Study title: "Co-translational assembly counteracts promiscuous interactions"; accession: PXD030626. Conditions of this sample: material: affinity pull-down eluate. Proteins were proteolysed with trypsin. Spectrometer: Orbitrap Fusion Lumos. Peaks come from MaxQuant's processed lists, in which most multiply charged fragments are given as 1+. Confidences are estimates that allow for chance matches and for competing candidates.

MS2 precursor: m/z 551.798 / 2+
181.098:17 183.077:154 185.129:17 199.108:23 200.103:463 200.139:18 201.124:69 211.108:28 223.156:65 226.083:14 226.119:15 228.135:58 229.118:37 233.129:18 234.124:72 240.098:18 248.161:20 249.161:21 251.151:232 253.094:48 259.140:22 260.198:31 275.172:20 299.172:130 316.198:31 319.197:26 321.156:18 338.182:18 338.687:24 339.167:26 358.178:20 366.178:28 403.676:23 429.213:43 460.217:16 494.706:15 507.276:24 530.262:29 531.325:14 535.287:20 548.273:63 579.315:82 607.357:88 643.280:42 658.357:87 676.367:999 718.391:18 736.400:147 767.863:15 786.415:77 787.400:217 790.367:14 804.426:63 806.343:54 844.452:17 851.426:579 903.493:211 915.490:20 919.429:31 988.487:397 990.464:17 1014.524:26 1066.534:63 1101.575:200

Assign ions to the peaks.
y2 (248.161) | y3 (319.197) | y5 (579.315) | y6 (676.367) | y6++ (338.687) | y7 (804.426) | y8 (903.493) | b2 (200.103) | b3 (299.172) | y6-H2O (658.357) | y7-H2O (786.415) | y7-NH3 (787.400) | y9-NH3 (1014.524) | y9-H2O++ (507.276) | b2-NH3 (183.077) | internal QV-CO (200.139) | internal QP (226.119) | internal QV (228.135) | internal PPY (358.178) | internal PPYA (429.213) | internal PPYAT (530.262)

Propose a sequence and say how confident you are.
AQVQPPYATK [99%]

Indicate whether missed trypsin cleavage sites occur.
No.

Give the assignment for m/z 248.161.
m/z 248.161 is labelled y2, which refers to the last 2 residues (TK), charge 1+.

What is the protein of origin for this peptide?
ATPase family gene 2 protein (AFG2, P32794), residues 119 to 128.

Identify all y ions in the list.
y2, y3, y5, y6, y7 and y8.